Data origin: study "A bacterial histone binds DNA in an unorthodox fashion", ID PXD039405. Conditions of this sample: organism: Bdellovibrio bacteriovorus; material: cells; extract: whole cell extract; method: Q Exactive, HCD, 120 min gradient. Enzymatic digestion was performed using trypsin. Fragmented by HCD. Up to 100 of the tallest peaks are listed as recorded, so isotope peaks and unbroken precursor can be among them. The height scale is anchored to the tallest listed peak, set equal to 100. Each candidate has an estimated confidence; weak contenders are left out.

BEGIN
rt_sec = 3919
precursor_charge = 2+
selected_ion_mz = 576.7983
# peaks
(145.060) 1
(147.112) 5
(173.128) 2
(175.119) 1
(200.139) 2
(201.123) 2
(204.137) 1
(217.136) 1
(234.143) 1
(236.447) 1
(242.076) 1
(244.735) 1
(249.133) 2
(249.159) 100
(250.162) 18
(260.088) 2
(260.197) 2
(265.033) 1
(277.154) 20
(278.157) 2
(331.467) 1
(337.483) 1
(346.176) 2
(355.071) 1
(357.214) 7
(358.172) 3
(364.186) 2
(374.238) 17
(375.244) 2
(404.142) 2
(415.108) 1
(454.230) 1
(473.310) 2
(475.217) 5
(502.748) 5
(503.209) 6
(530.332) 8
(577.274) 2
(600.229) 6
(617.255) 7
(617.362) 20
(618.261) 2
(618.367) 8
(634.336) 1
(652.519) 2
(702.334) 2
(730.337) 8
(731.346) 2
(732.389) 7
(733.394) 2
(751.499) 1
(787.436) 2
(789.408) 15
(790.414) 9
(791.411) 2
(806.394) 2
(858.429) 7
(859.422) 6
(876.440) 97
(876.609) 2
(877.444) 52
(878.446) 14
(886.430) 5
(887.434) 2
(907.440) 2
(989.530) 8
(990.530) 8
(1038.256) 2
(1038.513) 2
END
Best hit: YLSGDSGVNIK - confident, 99%
Molecular formula: C50H81N13O18
Calculated monoisotopic mass: 1151.5823 Da
Mass error: -0.2 ppm
Explained intensity: 84%
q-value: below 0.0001
Measured neutral mass: 1151.582 Da
Residues the ladder does not order: none
Marked peaks: a2+ at 249.159, y9+ at 876.440, y9+ isotope at 877.444, y6+ at 617.362, b2+ at 277.154, a2+ isotope at 250.162, y3+ at 374.238, y8+ at 789.408, y9+ 2nd isotope at 878.446, y8+ isotope at 790.414, y6+ isotope at 618.367, y10+ at 989.530, y5+ at 530.332, y10+ isotope at 990.530, y9-H2O+ at 858.429, y7+ at 732.389, y3-NH3+ at 357.214, y9-NH3+ at 859.422, y1+ at 147.112, internal SGVN at 358.172, y4+ at 473.310, y3+ isotope at 375.244, y7+ isotope at 733.394, b2+ isotope at 278.157, internal LS-CO at 173.128, y8+ 2nd isotope at 791.411, internal SGD at 260.088, y2+ at 260.197, b3+ at 364.186, b3-H2O+ at 346.176, internal LS at 201.123, internal SG at 145.060, internal SGD-H2O at 242.076